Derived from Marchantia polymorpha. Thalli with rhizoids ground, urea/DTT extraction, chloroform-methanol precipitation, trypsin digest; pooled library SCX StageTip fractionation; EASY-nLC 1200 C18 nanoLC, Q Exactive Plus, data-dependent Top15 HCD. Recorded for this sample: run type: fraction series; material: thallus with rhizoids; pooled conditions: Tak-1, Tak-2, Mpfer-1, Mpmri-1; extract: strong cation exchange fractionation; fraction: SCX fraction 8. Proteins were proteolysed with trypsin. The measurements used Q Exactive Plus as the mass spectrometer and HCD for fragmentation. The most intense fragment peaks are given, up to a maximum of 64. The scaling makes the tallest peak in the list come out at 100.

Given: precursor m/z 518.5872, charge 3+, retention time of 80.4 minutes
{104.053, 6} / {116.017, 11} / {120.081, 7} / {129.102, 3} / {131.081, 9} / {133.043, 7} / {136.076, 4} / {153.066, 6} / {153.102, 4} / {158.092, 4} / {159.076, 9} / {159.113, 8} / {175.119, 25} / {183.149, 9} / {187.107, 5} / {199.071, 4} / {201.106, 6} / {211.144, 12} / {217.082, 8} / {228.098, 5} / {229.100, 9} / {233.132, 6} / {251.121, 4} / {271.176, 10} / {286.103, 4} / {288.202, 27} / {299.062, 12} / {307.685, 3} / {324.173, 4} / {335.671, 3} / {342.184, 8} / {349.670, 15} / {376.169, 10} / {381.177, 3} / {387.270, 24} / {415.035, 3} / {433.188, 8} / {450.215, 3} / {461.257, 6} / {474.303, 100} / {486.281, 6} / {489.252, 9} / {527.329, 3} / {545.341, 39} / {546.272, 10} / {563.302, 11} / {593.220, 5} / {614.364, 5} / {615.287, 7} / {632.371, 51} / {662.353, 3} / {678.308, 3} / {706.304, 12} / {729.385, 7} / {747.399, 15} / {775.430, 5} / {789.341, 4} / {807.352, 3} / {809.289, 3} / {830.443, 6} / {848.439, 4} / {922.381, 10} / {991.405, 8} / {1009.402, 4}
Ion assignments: 175.119 (y1 +R) | 288.202 (y2 +L) | 387.270 (y3 +V) | 474.303 (y4 +S) | 545.341 (y5 +A) | 632.371 (y6 +S) | 747.399 (y7 +D) | 848.439 (y8 +T) | 211.144 (b2 +LP) | 342.184 (b3 +M) | 489.252 (b4 +F) | 546.272 (b5 +G) | 706.304 (b6 +C(cam)) | 807.352 (b7 +T) | 922.381 (b8 +D) | 1009.402 (b9 +S) | 158.092 (y1-17) | 271.176 (y2-17) | 527.329 (y5-18) | 614.364 (y6-18) | 307.685 (y6-18^2+) | 729.385 (y7-18) | 830.443 (y8-18) | 324.173 (b3-18) | 789.341 (b7-18) | 991.405 (b9-18) | 183.149 (a2) | 461.257 (a4) | 678.308 (a6) | 131.081 (SA-28 internal) | 159.076 (SA internal) | 159.113 (SV-28 internal) | 187.107 (SV internal) | 199.071 (TD-18 internal) | 201.106 (PM-28 internal) | 217.082 (TD internal) | 229.100 (PM internal) | 376.169 (PMF internal) | 433.188 (PMFG internal) | 593.220 (PMFGC(cam) internal) | 104.053 (imm(M)) | 120.081 (imm(F)) | 133.043 (imm(C(cam)))
Putative IDs:
  LPMFGC(cam)TDSASVLR - 0.99
Molecular formula: C66H108N18O21S2; Calculated mass: 1552.7378 Da; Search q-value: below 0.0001; Measured neutral mass: 1552.740 Da; Order taken from the database: L1-P2